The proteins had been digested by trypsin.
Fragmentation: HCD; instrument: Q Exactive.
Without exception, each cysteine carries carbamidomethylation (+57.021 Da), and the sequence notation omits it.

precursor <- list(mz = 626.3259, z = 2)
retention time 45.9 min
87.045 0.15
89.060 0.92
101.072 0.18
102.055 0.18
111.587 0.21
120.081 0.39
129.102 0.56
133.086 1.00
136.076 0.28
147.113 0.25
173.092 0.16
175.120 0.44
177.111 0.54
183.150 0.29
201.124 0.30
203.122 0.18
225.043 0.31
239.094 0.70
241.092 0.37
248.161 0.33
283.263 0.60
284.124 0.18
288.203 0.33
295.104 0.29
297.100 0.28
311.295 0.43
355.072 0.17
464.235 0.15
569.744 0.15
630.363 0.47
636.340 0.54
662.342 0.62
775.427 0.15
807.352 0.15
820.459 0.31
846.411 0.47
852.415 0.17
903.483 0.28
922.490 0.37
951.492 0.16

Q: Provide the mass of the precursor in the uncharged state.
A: 1250.637 Da, from (m/z − 1.00728) × 2.

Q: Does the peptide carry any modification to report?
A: No modifications to list.

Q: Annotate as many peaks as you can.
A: 175.120 [y1 +R], 288.203 [y2 +I], 662.342 [y6], 775.427 [y7 +L], 922.490 [y8 +F], 201.124 [b2 +LS], 102.055 [imm. E], 120.081 [imm. F]

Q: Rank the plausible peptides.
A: LSEFLSSAEIR [high, 90%]

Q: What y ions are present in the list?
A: y1, y2, y6, y7 and y8.